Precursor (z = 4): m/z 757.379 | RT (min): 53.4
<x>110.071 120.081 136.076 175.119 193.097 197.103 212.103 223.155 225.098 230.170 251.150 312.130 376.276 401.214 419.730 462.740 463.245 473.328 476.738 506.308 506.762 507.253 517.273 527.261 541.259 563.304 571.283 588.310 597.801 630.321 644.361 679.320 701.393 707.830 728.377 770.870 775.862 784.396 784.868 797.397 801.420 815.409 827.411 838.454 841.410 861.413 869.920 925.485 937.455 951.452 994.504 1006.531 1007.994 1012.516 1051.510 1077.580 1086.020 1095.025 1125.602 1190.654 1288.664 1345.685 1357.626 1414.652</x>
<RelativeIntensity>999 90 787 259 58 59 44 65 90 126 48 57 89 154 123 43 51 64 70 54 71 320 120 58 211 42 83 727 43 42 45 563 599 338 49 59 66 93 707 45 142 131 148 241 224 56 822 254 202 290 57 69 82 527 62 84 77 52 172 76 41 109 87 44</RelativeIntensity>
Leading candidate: (tmt)-NWRDPDQTDGPGLGYLSSHIANVER
Probability: 0.99
Calculated mass: 3025.4845 Da
Bond coverage: 16 of 24
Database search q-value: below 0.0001
Protein: Gelsolin (Gsn, P13020)
Species: Mus musculus
Fragment assignments: 110.071 [imm. H], 869.920 [b14²⁺], 136.076 [imm. Y], 588.310 [y5], 784.868 [b12²⁺], 701.393 [y6], 679.320 [b9²⁺], 1012.516 [y9], 707.830 [b10²⁺], 507.253 [b6²⁺], 951.452 [b15²⁺], 175.119 [y1], 925.485 [y8], 838.454 [y7], 841.410 [b13²⁺], 1125.602 [y10], 401.214 [b4²⁺], 801.420 [b4], 230.170 [cleaved tag], 419.730 [y7²⁺], 517.273 [y4], 1345.685 [y12], 784.396 [b4-NH3], 225.098 [internal-SH], 1357.626 [b9], 571.283 [b7²⁺], 1007.994 [b16²⁺], 1086.020 [b18-H2O²⁺], 506.762 [y9²⁺], 775.862 [b12-H2O²⁺], 223.155 [internal-HI-CO], 1051.510 [b17²⁺], 197.103 [internal-SH-CO], 312.130 [internal-SSH], 994.504 [y9-H2O], 861.413 [b14-NH3²⁺], 1095.025 [b18²⁺], 463.245 [y8²⁺], 251.150 [internal-HI], 1414.652 [b10], 212.103 [internal-GPG], 563.304 [y10²⁺], 1288.664 [y11]
Probable second peptide in the scan: (tmt)-DQSPASHEIATNLGDFALR (3+), giving 506.308 [y4], 728.377 [b5], 815.409 [b6], 1006.531 [y9], 1190.654 [y11]

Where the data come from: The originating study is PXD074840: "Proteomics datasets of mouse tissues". The material is from Mus musculus. Conditions of this sample: strain: C57BL/6N; sex: male and female mixed in TMT set. The protease here was trypsin. Instrument: Orbitrap Exploris 240 (fragmentation by HCD).